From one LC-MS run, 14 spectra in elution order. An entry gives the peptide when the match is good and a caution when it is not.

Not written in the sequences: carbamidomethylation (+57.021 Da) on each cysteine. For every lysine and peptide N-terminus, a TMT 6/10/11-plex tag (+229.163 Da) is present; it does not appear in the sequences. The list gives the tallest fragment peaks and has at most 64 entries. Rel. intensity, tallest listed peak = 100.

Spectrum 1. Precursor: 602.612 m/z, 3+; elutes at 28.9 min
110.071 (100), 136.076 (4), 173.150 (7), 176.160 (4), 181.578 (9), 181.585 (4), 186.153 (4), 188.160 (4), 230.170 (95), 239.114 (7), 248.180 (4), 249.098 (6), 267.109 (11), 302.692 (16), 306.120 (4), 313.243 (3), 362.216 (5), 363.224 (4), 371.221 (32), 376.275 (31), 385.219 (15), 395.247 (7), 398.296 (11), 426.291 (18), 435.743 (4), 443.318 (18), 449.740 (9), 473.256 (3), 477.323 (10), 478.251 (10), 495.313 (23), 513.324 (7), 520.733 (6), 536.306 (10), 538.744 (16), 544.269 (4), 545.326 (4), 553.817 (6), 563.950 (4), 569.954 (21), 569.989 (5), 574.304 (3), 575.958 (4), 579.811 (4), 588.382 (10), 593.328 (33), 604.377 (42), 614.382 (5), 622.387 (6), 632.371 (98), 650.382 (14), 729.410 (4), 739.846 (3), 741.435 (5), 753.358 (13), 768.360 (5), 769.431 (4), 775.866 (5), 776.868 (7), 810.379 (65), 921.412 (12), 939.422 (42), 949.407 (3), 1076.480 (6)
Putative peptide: PVS[Phospho]HHEGCGCK
Confidence in the match: 0.99
Elemental formula: C66[13C]8H119N20[15N]2O24PS2
Residues whose order the peaks leave open: P1-V2, S3-H4
Matched peaks: 110.07 [immonium H], 230.17 [tag ion], 239.11 [int. HE-CO], 249.10 [int. HE-H2O], 267.11 [int. HE], 376.28 [y1], 385.22 [b5-H3PO4++], 398.30 [a2], 426.29 [b2], 449.74 [b6-H3PO4++], 478.25 [b7-H3PO4++], 495.31 [b3-H3PO4], 536.31 [y2], 538.74 [y7++], 569.95 [prec-H3PO4+++], 593.33 [y3], 632.37 [b4-H3PO4], 753.36 [y4], 769.43 [b5-H3PO4], 810.38 [y5], 921.41 [y6-H2O], 939.42 [y6], 1076.48 [y7]

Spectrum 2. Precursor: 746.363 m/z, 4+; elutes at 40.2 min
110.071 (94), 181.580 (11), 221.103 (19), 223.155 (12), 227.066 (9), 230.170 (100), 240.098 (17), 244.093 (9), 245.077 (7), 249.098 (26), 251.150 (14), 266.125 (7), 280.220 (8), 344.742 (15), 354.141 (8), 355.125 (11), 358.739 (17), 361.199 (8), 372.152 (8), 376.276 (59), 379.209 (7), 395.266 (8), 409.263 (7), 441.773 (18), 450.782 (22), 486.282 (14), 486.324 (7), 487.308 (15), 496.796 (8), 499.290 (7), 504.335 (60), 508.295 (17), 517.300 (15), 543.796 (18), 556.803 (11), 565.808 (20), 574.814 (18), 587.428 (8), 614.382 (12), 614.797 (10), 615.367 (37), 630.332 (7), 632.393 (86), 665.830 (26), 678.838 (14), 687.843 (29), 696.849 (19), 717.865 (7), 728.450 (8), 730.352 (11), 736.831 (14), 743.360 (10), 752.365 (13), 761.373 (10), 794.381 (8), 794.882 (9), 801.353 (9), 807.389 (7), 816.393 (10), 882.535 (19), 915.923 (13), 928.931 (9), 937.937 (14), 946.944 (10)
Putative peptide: KETT[Phospho]DDEDEQQDQHLQQK
Confidence in the match: 0.90
Could also be: KET[Phospho]TDDEDEQQDQHLQQK (0.05)
These differ only in where the modification sits.
Elemental formula: C112[13C]12H200N30[15N]3O49P
From protein: Zinc finger protein, putative (PF3D7_1008100, Q8IJW2)
Residues whose order the peaks leave open: T4-D6, E7-D8, Q10-Q13, H14-L15
Matched peaks (top candidate): 110.07 [immonium H], 223.16 [int. HL-CO], 227.07 [int. DE-H2O], 230.17 [tag ion], 244.09 [int. QD], 245.08 [int. DE], 251.15 [int. HL], 266.13 [int. QH], 358.74 [b2++], 372.15 [int. QQD], 376.28 [y1], 379.21 [int. QHL], 409.26 [b3++], 441.77 [y5++], 450.78 [b4-H3PO4++], 486.32 [y2-H2O], 487.31 [y2-NH3], 504.34 [y2], 508.30 [b5-H3PO4++], 565.81 [b6-H3PO4++], 587.43 [b1], 614.38 [y3-H2O], 614.80 [b6++], 615.37 [y3-NH3], 630.33 [b7-H3PO4++], 632.39 [y3], 687.84 [b8-H3PO4++], 728.45 [y4-NH3], 736.83 [b8++], 752.37 [b9-H3PO4++], 801.35 [b9++], 816.39 [b10-H3PO4++], 882.54 [y5], 937.94 [b12-H3PO4++]

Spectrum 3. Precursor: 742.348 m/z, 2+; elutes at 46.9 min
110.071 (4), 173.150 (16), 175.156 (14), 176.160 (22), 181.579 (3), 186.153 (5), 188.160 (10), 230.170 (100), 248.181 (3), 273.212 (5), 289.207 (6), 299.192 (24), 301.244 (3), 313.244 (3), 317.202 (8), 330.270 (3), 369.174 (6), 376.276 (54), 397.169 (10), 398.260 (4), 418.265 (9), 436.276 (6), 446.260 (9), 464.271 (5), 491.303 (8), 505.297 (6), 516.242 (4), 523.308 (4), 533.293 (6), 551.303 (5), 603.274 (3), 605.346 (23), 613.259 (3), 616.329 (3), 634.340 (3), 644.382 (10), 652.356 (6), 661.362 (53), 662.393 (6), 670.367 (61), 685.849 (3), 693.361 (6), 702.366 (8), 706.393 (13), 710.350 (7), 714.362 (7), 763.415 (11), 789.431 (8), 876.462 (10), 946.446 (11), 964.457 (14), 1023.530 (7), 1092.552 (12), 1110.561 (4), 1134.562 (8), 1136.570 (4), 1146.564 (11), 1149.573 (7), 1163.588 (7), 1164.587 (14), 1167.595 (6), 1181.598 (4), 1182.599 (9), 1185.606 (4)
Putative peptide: S[Phospho]FSM[Oxidation]TNDK
Confidence in the match: 0.55
Could also be: SFS[Phospho]M[Oxidation]TNDK (0.40)
These differ only in where the modification sits.
From protein: Diacylglycerol kinase (PF3D7_1471400, Q8IKC5)
Matched peaks (top candidate): 230.17 [tag ion], 369.17 [a1], 376.28 [y1], 397.17 [b1], 446.26 [b2-H3PO4], 491.30 [y2], 516.24 [a2], 533.29 [b3-H3PO4], 603.27 [a3], 605.35 [y3], 613.26 [b3-H2O], 693.36 [prec-H3PO4++], 706.39 [y4], 710.35 [prec-CH4SO++], 789.43 [y5-CH4SO], 876.46 [y6-CH4SO], 1023.53 [y7-CH4SO]

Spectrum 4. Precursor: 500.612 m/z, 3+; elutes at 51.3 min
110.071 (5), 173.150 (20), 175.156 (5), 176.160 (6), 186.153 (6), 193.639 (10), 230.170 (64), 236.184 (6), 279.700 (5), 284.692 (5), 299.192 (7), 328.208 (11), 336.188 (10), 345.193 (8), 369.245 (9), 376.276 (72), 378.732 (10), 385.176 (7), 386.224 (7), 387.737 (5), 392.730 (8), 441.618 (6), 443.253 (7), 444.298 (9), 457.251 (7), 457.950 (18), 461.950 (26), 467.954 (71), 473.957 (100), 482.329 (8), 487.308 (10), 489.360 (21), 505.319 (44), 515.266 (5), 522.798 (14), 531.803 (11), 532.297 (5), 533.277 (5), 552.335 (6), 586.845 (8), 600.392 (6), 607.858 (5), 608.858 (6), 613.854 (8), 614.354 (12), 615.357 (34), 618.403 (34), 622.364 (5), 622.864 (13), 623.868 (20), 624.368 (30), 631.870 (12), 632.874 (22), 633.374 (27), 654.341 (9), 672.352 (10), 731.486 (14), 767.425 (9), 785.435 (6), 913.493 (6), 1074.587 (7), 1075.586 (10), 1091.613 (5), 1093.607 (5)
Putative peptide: S[Phospho]SERLIEK
Confidence in the match: 0.95
Elemental formula: C56[13C]8H113N14[15N]2O22P
From protein: Uncharacterized protein (PF3D7_0723300, Q8IBM0)
Residues whose order the peaks leave open: S2-E3
Matched peaks: 230.17 [tag ion], 336.19 [b4-H3PO4++], 376.28 [y1], 385.18 [b4++], 386.22 [b2-H3PO4], 392.73 [b5-H3PO4++], 444.30 [y5++], 467.95 [prec-H3PO4+++], 487.31 [y2-H2O], 505.32 [y2], 515.27 [b3-H3PO4], 552.34 [y7++], 600.39 [y3-H2O], 618.40 [y3], 731.49 [y4]

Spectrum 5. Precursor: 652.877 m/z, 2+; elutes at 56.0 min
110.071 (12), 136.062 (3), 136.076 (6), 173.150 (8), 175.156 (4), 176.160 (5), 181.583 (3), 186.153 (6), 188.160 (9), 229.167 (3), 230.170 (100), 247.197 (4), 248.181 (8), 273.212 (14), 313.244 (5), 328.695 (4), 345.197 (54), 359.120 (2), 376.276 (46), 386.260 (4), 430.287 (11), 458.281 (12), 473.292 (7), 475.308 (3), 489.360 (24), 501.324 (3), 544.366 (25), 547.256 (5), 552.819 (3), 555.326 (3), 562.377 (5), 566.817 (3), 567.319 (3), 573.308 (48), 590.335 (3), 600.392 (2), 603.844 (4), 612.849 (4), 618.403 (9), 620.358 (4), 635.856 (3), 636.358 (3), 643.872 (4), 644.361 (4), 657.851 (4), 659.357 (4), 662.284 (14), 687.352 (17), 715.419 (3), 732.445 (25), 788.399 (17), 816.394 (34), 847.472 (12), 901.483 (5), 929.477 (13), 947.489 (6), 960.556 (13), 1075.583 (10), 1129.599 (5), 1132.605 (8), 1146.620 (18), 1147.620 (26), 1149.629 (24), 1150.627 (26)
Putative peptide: DIDNELK
Confidence in the match: 0.99
Elemental formula: C51[13C]8H99N11[15N]2O19
From protein: 26S proteasome regulatory subunit RPN10, putative (PF3D7_0807800, Q8IAR6)
Residues whose order the peaks leave open: none
Matched peaks: 230.17 [tag ion], 345.20 [b1], 359.12 [int. DNE], 376.28 [y1], 430.29 [a2], 458.28 [b2], 489.36 [y2], 573.31 [b3], 600.39 [y3-H2O], 618.40 [y3], 643.87 [prec-H2O++], 644.36 [prec-NH3++], 659.36 [a4], 687.35 [b4], 715.42 [y4-NH3], 732.45 [y4], 788.40 [a5], 816.39 [b5], 847.47 [y5], 901.48 [a6], 929.48 [b6], 960.56 [y6]

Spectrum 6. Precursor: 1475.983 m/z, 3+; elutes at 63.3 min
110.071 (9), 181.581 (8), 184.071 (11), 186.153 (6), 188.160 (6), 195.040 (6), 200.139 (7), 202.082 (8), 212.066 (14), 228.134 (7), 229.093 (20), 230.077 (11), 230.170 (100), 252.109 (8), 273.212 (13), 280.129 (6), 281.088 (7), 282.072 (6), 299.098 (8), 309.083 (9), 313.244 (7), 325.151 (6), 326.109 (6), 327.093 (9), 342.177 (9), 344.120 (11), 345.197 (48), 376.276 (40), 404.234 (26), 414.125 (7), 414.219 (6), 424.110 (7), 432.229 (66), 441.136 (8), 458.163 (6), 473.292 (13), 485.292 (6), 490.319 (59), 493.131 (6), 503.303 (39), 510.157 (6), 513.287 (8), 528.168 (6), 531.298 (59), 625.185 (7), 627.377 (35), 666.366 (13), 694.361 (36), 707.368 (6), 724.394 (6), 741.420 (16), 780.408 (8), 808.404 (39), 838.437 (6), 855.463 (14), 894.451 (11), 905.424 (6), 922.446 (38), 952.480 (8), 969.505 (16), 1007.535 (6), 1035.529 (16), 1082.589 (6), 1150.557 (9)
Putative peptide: DSVYNNLDS[Phospho]NDNNINSNDNNINNNDNNLNNNHNK
Confidence in the match: 0.65
Could also be: DSVYNNLDSNDNNINS[Phospho]NDNNINNNDNNLNNNHNK (0.25)
These differ only in where the modification sits.
From protein: VPS13 domain-containing protein, putative (PF3D7_1346400, C0H5H6)
Matched peaks (top candidate): 110.07 [immonium H], 184.07 [int. NS-H2O], 200.14 [int. NL-CO], 202.08 [int. NS], 228.13 [int. NL], 229.09 [int. NN], 230.08 [int. ND], 230.17 [tag ion], 252.11 [int. NH], 342.18 [int. NNL], 344.12 [int. NDN], 345.20 [b1], 376.28 [y1], 404.23 [a2], 414.22 [b2-H2O], 432.23 [b2], 458.16 [int. NDNN], 473.29 [y2-NH3], 490.32 [y2], 503.30 [a3], 510.16 [int. NLDS[Phospho]], 513.29 [b3-H2O], 531.30 [b3], 627.38 [y3], 666.37 [a4], 694.36 [b4], 724.39 [y4-NH3], 741.42 [y4], 780.41 [a5], 808.40 [b5], 838.44 [y5-NH3], 855.46 [y5], 894.45 [a6], 905.42 [b6-NH3], 922.45 [b6], 952.48 [y6-NH3], 969.51 [y6], 1007.54 [a7], 1035.53 [b7], 1082.59 [y7], 1150.56 [b8]

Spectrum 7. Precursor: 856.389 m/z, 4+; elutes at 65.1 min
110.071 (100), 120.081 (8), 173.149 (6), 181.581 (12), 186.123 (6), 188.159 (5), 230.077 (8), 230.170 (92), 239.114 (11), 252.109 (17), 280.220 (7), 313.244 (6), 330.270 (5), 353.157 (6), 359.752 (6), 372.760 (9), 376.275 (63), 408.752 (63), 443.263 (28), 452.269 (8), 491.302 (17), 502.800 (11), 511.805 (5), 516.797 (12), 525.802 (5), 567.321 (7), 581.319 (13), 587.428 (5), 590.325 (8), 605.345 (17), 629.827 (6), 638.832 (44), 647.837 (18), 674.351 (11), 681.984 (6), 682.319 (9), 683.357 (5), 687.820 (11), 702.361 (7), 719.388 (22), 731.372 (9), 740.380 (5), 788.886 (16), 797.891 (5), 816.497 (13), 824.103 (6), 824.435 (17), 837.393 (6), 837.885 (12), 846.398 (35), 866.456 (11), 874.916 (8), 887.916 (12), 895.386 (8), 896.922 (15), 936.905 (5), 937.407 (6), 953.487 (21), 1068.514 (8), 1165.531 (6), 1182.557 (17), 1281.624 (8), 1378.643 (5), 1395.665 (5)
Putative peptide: KNDS[Phospho]FEDANDDTHNVNDSFNNDK
Confidence in the match: 0.99
Elemental formula: C131[13C]12H216N36[15N]3O56P
From protein: Guanylate cyclase alpha (GCalpha, Q8IHY1)
Residues whose order the peaks leave open: N2-D3, S4-D7, A8-D11, T12-H13
Matched peaks: 110.07 [immonium H], 120.08 [immonium F], 230.08 [int. ND], 230.17 [tag ion], 239.11 [int. TH], 252.11 [int. HN], 353.16 [int. THN], 376.28 [y1], 408.75 [b3++], 443.26 [b4-H3PO4++], 491.30 [y2], 516.80 [b5-H3PO4++], 581.32 [b6-H3PO4++], 587.43 [b1], 605.35 [y3], 638.83 [b7-H3PO4++], 674.35 [b8-H3PO4++], 687.82 [b7++], 702.36 [y4-NH3], 719.39 [y4], 731.37 [b9-H3PO4++], 788.89 [b10-H3PO4++], 816.50 [b3], 846.40 [b11-H3PO4++], 866.46 [y5], 895.39 [b11++], 896.92 [b12-H3PO4++], 936.91 [b12-H2O++], 937.41 [b12-H2O++ isotope], 953.49 [y6], 1068.51 [y7], 1165.53 [y8-NH3], 1182.56 [y8], 1281.62 [y9], 1378.64 [y10-NH3], 1395.67 [y10]

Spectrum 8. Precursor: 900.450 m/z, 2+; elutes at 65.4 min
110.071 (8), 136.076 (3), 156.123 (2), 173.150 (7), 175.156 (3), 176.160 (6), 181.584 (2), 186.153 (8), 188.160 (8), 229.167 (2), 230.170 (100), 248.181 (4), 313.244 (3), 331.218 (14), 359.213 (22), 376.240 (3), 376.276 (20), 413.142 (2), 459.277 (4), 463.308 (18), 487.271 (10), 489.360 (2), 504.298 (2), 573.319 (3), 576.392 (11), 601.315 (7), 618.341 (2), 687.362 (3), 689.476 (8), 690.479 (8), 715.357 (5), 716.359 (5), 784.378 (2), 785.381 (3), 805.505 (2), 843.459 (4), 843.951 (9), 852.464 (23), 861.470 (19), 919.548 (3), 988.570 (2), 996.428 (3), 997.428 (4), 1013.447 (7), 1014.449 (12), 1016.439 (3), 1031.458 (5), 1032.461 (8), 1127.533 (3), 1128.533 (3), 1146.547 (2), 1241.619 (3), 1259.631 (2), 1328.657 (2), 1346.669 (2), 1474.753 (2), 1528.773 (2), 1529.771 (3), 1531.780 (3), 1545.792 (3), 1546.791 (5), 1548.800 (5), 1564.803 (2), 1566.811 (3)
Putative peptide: EQNNS[Phospho]NDILSK
Confidence in the match: 0.99
Elemental formula: C66[13C]8H125N18[15N]2O29P
From protein: NTF2 domain-containing protein (PF3D7_1423700, Q8ILL5)
Residues whose order the peaks leave open: S5-D7
Matched peaks: 230.17 [tag ion], 331.22 [a1], 359.21 [b1], 376.28 [y1], 459.28 [a2], 463.31 [y2], 487.27 [b2], 573.32 [a3], 576.39 [y3], 601.32 [b3], 687.36 [a4], 689.48 [y4], 715.36 [b4], 784.38 [b5-H3PO4], 1013.45 [b7-H3PO4]

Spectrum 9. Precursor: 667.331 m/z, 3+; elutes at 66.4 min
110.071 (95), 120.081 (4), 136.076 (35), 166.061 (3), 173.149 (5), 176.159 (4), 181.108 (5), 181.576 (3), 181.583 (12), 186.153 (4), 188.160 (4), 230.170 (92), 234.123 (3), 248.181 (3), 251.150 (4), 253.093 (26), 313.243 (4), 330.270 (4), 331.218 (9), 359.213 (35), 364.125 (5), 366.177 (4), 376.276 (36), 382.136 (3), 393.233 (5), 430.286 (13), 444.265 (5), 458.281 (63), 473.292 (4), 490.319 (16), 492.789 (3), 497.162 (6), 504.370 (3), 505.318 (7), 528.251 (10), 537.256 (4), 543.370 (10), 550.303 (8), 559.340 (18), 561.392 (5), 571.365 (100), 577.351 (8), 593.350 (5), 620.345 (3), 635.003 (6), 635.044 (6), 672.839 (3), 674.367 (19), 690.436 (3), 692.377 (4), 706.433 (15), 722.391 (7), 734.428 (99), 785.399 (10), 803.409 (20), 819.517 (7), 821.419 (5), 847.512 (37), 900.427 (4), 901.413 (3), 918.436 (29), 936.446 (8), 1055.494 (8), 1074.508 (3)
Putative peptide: EVIYIHDEDS[Phospho]NK
Confidence in the match: 0.99
Elemental formula: C79[13C]8H137N18[15N]2O31P
From protein: Uncharacterized protein (PF3D7_1308400, C0H5A6)
Residues whose order the peaks leave open: E8-S10
Matched peaks: 110.07 [immonium H], 136.08 [immonium Y], 230.17 [tag ion], 251.15 [int. IH], 253.09 [int. HD], 331.22 [a1], 359.21 [b1], 364.13 [int. HDE-H2O], 366.18 [int. IHD], 376.28 [y1], 382.14 [int. HDE], 430.29 [a2], 458.28 [b2], 473.29 [y2-NH3], 490.32 [y2], 492.79 [b6++], 497.16 [int. HDED], 528.25 [y7-H3PO4++], 543.37 [a3], 550.30 [b7++], 559.34 [y3-H3PO4], 571.37 [b3], 674.37 [y4-H3PO4], 706.43 [a4], 734.43 [b4], 803.41 [y5-H3PO4], 819.52 [a5], 847.51 [b5], 918.44 [y6-H3PO4], 1055.49 [y7-H3PO4]

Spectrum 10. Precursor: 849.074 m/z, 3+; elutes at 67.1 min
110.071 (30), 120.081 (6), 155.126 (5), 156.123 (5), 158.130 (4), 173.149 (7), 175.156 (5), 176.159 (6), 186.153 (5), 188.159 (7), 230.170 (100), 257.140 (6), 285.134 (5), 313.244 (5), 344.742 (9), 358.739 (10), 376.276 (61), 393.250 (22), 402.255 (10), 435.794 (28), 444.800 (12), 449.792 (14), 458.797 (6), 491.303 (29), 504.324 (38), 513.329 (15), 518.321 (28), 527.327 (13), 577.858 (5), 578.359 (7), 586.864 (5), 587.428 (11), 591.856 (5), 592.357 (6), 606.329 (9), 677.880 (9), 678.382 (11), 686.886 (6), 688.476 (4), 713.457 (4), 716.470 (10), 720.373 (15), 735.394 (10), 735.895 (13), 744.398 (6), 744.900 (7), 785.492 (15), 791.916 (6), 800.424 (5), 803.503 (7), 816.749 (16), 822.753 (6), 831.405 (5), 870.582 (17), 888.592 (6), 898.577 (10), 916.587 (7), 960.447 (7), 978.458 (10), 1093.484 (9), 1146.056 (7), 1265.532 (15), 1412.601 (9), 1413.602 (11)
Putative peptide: KES[Phospho]IHFGDDEENDDK
Confidence in the match: 0.99
Elemental formula: C97[13C]12H169N23[15N]3O41P
From protein: EF-hand calcium-binding domain-containing protein, putative (PF3D7_1025000, Q8IJF4)
Residues whose order the peaks leave open: S3-H5, G7-D8
Matched peaks: 110.07 [immonium H], 120.08 [immonium F], 230.17 [tag ion], 257.14 [int. HF-CO], 285.13 [int. HF], 358.74 [b2++], 376.28 [y1], 393.25 [b3-H3PO4++], 449.79 [b4-H3PO4++], 491.30 [y2], 518.32 [b5-H3PO4++], 587.43 [b1], 591.86 [b6-H3PO4++], 592.36 [b6-H3PO4++ isotope], 606.33 [y3], 677.88 [b8-H3PO4++], 678.38 [b8-H3PO4++ isotope], 688.48 [a2], 716.47 [b2], 720.37 [y4], 735.39 [b9-H3PO4++], 735.90 [b9-H3PO4++ isotope], 785.49 [b3-H3PO4], 831.41 [y5-H2O], 898.58 [b4-H3PO4], 960.45 [y6-H2O], 978.46 [y6], 1093.48 [y7], 1265.53 [y9], 1412.60 [y10], 1413.60 [y10 isotope]

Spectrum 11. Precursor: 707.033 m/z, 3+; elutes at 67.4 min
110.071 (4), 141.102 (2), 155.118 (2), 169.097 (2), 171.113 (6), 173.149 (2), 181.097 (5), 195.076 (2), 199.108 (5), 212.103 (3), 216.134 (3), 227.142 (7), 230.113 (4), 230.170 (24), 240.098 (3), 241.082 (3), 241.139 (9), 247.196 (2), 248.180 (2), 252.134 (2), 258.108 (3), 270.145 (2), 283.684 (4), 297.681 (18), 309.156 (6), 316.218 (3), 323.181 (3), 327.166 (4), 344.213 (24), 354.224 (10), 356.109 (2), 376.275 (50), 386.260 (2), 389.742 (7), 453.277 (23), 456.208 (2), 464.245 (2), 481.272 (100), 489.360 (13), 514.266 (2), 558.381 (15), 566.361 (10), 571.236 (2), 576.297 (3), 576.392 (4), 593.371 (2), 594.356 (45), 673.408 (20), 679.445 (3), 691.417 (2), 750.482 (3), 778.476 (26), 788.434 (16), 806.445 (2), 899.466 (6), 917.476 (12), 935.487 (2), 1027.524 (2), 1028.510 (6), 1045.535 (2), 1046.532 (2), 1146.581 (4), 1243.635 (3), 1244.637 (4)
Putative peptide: NHILAPT[Phospho]QEDDSIK
Confidence in the match: 0.90
Could also be: NHILAPTQEDDS[Phospho]IK (0.10)
These differ only in where the modification sits.
Elemental formula: C83[13C]8H150N21[15N]2O32P
From protein: Heterochromatin protein 1 (PF3D7_1220900, Q8I5K4)
Residues whose order the peaks leave open: P6-Q8
Matched peaks (top candidate): 110.07 [immonium H], 141.10 [int. AP-CO], 169.10 [int. AP], 230.11 [int. QE-CO], 230.17 [tag ion], 240.10 [int. QE-H2O], 241.14 [b2++], 258.11 [int. QE], 297.68 [b3++], 316.22 [a1], 344.21 [b1], 354.22 [b4++], 376.28 [y1], 389.74 [b5++], 453.28 [a2], 464.25 [b2-NH3], 481.27 [b2], 489.36 [y2], 558.38 [y3-H2O], 566.36 [a3], 576.39 [y3], 594.36 [b3], 673.41 [y4-H2O], 691.42 [y4], 750.48 [a5], 778.48 [b5], 788.43 [y5-H2O], 806.45 [y5], 917.48 [y6-H2O], 935.49 [y6], 1045.54 [y7-H2O], 1046.53 [y7-H2O isotope], 1146.58 [y8-H3PO4], 1243.64 [y9-H3PO4], 1244.64 [y9-H3PO4 isotope]

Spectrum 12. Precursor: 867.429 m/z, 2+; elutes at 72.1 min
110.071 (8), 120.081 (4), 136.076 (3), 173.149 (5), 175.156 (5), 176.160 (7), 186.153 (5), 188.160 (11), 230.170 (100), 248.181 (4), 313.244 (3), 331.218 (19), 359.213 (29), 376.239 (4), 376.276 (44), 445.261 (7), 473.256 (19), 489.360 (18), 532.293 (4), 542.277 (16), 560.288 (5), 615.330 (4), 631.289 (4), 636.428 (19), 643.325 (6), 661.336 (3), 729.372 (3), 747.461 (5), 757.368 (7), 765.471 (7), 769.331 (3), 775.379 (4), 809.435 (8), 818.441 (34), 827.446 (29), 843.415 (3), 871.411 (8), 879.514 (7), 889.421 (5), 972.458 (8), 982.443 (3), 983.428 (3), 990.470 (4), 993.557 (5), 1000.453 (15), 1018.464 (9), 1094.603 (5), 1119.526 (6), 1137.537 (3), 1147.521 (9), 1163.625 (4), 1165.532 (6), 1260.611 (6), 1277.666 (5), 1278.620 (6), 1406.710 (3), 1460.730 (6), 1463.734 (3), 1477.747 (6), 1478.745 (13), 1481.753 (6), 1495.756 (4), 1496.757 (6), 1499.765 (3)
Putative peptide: ENS[Phospho]TNNEFLK
Confidence in the match: 0.55
Could also be: ENST[Phospho]NNEFLK (0.45)
These differ only in where the modification sits.
From protein: Uncharacterized protein (PF3D7_1033300, Q8IJ75)
Matched peaks (top candidate): 120.08 [immonium F], 230.17 [tag ion], 331.22 [a1], 359.21 [b1], 376.28 [y1], 445.26 [a2], 473.26 [b2], 489.36 [y2], 542.28 [b3-H3PO4], 636.43 [y3], 643.33 [b4-H3PO4], 747.46 [y4-H2O], 757.37 [b5-H3PO4], 765.47 [y4], 818.44 [prec-H3PO4++], 871.41 [b6-H3PO4], 879.51 [y5], 993.56 [y6], 1000.45 [b7-H3PO4], 1094.60 [y7], 1147.52 [b8-H3PO4], 1163.63 [y8-H3PO4], 1260.61 [b9-H3PO4], 1277.67 [y9-H3PO4]

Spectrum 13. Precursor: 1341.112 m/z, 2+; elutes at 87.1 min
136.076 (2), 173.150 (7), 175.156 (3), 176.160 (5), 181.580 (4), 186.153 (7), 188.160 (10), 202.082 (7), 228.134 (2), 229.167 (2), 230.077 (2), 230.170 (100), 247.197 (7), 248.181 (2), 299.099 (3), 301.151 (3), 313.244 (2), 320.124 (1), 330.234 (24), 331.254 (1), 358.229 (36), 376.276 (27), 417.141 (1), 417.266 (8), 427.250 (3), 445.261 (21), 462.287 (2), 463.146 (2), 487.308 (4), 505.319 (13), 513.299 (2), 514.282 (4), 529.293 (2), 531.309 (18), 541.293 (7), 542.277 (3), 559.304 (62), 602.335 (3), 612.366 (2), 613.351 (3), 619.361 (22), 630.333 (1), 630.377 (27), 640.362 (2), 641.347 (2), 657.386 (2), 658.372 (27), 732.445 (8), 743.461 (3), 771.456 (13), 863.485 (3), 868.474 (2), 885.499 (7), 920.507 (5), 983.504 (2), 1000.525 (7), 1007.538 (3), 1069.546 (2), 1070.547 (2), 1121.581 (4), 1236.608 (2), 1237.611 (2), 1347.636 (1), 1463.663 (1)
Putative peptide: QSNVLNDS[Phospho]YDDNSGMINEK
Confidence in the match: 0.75
Could also be: QSNVLNDSY[Phospho]DDNSGMINEK (0.25)
These differ only in where the modification sits.
From protein: Uncharacterized protein (PF3D7_0508900, Q8I414)
Matched peaks (top candidate): 136.08 [immonium Y], 202.08 [int. SN], 228.13 [int. LN], 230.08 [int. ND], 230.17 [tag ion], 301.15 [int. SNV], 330.23 [a1], 358.23 [b1], 376.28 [y1], 417.27 [a2], 427.25 [b2-H2O], 445.26 [b2], 487.31 [y2-H2O], 505.32 [y2], 531.31 [a3], 541.29 [b3-H2O], 542.28 [b3-NH3], 559.30 [b3], 602.34 [y3-NH3], 619.36 [y3], 630.38 [a4], 640.36 [b4-H2O], 641.35 [b4-NH3], 658.37 [b4], 732.45 [y4], 743.46 [a5], 771.46 [b5], 863.49 [y5], 868.47 [b6-NH3], 885.50 [b6], 920.51 [y6], 983.50 [b7-NH3], 1000.53 [b7], 1007.54 [y7], 1069.55 [b8-H3PO4], 1070.55 [b8-H3PO4 isotope], 1121.58 [y8], 1236.61 [y9], 1237.61 [y9 isotope], 1347.64 [b10-H3PO4]

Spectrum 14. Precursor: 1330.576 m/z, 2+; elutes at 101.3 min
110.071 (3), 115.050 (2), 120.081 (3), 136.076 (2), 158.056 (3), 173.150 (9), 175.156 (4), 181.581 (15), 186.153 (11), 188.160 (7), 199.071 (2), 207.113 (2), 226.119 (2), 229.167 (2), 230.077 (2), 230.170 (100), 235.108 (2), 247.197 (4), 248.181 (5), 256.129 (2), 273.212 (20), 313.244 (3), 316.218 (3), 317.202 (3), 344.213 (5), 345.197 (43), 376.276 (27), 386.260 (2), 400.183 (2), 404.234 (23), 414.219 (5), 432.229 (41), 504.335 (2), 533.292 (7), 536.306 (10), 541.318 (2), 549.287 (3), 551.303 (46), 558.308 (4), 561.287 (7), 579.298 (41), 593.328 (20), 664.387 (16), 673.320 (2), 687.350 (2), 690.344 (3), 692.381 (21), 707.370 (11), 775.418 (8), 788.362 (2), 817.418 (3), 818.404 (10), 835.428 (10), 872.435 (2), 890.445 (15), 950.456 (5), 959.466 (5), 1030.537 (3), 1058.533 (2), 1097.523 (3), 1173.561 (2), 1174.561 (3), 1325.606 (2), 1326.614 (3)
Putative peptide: DSFLM[Oxidation]DS[Phospho]VDNNFDQNGCK
Confidence in the match: 0.99
Elemental formula: C102[13C]8H169N26[15N]2O42PS2
From protein: Mediator of RNA polymerase II transcription subunit 17, putative (PF3D7_0520200, Q8I3Q8)
Residues whose order the peaks leave open: M5-D9
Matched peaks: 120.08 [immonium F], 207.11 [int. SF-CO], 230.08 [int. DN], 230.17 [tag ion], 235.11 [int. SF], 317.20 [a1], 345.20 [b1], 376.28 [y1], 404.23 [a2], 414.22 [b2-H2O], 432.23 [b2], 536.31 [y2], 551.30 [a3], 561.29 [b3-H2O], 579.30 [b3], 593.33 [y3], 664.39 [a4], 690.34 [y4-NH3], 692.38 [b4], 707.37 [y4], 775.42 [b5-CH4SO], 818.40 [y5-NH3], 835.43 [y5], 890.45 [b6-CH4SO], 950.46 [y6], 1097.52 [y7], 1325.61 [y9], 1326.61 [y9 isotope]

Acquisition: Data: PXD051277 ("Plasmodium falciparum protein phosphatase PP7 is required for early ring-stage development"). The sample was prepared from Plasmodium falciparum 3D7. Saponin-lysed schizont pellets, urea lysis, LysC/trypsin digestion, TMT10plex labelling and pooling, SMOAC (TiO2 then Fe-NTA) phosphopeptide enrichment, basic reversed-phase fractionation; Orbitrap Eclipse with HCD MS2 or SPS-MS3 acquisition. Experimental condition: strain: 3D7 DiCre PP7-HA:loxP; material: schizonts (saponin-lysed parasite pellet); medium: RPMI 1640 with Albumax II in human erythrocytes; extract: SMOAC phosphopeptide enrichment, basic reversed-phase fractionation; tmt channels: vehicle (DMSO) vs rapamycin-induced PP7 disruption, 5 each; fraction: fraction 4. Proteolysis: trypsin. Setup: Orbitrap Eclipse, HCD.